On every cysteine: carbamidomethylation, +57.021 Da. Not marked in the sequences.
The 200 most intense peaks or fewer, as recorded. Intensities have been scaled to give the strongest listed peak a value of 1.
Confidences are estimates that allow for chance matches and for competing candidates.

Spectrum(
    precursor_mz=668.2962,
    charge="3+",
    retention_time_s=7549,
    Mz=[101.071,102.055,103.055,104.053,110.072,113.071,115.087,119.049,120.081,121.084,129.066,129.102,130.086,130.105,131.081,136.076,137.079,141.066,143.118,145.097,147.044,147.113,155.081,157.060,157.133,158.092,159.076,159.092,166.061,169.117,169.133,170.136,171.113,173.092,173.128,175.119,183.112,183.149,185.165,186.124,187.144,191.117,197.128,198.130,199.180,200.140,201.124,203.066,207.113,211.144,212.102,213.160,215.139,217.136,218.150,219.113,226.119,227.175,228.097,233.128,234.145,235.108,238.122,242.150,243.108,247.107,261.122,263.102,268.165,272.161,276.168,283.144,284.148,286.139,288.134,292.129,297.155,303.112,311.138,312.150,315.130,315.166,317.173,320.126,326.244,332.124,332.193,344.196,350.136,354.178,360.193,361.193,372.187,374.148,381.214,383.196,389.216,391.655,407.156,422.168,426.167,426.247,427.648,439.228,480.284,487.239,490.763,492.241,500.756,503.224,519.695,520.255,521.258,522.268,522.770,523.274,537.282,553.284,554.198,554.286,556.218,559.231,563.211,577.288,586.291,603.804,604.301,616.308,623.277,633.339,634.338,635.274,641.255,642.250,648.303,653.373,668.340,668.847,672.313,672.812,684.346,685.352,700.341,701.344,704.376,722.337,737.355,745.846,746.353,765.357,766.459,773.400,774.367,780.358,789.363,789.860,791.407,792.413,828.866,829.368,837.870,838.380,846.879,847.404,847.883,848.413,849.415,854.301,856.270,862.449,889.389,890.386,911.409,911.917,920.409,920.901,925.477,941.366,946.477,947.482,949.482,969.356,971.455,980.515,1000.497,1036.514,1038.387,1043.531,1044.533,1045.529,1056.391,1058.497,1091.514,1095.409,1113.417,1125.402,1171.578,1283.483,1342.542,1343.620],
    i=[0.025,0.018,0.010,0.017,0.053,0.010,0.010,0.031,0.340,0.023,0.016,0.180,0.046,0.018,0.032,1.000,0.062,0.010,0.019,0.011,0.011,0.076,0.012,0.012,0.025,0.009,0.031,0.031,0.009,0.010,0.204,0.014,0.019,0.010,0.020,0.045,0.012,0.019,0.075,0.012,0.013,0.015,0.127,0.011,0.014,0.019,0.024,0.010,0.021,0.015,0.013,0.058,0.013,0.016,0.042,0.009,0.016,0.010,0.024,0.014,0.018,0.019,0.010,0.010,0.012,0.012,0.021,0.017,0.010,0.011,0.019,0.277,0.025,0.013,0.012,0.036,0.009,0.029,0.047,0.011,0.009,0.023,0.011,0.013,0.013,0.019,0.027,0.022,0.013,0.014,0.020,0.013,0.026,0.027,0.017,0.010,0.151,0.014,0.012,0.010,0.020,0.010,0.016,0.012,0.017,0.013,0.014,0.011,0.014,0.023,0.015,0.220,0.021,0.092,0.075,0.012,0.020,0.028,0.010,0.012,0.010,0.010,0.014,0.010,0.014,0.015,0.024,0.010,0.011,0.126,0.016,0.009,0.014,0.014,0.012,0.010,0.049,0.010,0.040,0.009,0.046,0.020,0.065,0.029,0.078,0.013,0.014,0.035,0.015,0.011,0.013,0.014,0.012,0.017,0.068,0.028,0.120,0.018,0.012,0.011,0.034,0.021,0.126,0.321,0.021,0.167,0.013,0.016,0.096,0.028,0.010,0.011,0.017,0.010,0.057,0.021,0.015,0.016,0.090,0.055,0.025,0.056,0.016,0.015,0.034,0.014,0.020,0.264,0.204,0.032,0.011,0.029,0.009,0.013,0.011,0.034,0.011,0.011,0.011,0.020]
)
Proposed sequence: YFDSFGDLSSASAIMGNAK plus a sodium ion in place of a proton (+21.982 Da), site not determined
Assignment confidence: high
Neutral mass: 2001.867 Da
Annotated peaks:
ion	m/z
Imm-M	104.053
Imm-F	120.081
Imm-F 13C	121.084
y1-H2O	129.102
y1-NH3	130.086
y1-H2O 13C	130.105
SA-CO internal	131.081
Imm-Y	136.076
Imm-Y 13C	137.079
SA-H2O internal	141.066
y1	147.113
SA internal	159.076
y2-H2O	200.140
y2-NH3	201.124
DS internal	203.066
SF-CO internal	207.113
y2	218.150
SF internal	235.108
GNA internal	243.108
FD internal	263.102
SAI internal	272.161
a2	283.144
a2 13C	284.148
SFG internal	292.129
MGN internal	303.112
b2	311.138
y3-NH3	315.166
y6²⁺	317.173
FDS-H2O internal	332.124
y3	332.193
FDS internal	350.136
y4-NH3	372.187
MGNA internal	374.148
y4	389.216
DSFG internal	407.156
b3	426.167
y5-NH3	503.224
y5	520.255
y5 13C	521.258
y6-NH3	616.308
y6	633.339
y6 13C	634.338
y14²⁺	672.313
y14²⁺ 13C	672.812
y7	704.376
y15²⁺	745.846
y15²⁺ 13C	746.353
y8-H2O	773.400
y16-H2O²⁺	780.358
y16²⁺	789.363
y16²⁺ 13C	789.860
y8	791.407
y8 13C	792.413
y17-H2O²⁺	837.870
y17-H2O²⁺ 13C	838.380
y17²⁺	846.879
b7	854.301
y9	862.449
y18-H2O²⁺	911.409
y18-H2O²⁺ 13C	911.917
y18²⁺	920.409
y10	949.482
y11	1036.514
y14	1343.620

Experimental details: The sample was taken from Mus musculus. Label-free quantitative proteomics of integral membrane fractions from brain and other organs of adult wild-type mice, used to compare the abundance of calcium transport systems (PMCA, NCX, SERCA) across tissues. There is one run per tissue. Conditions of this sample: genotype: wild type; material: lung; extract: integral membrane fraction (carbonate-extracted); time: adult. Protease used: trypsin.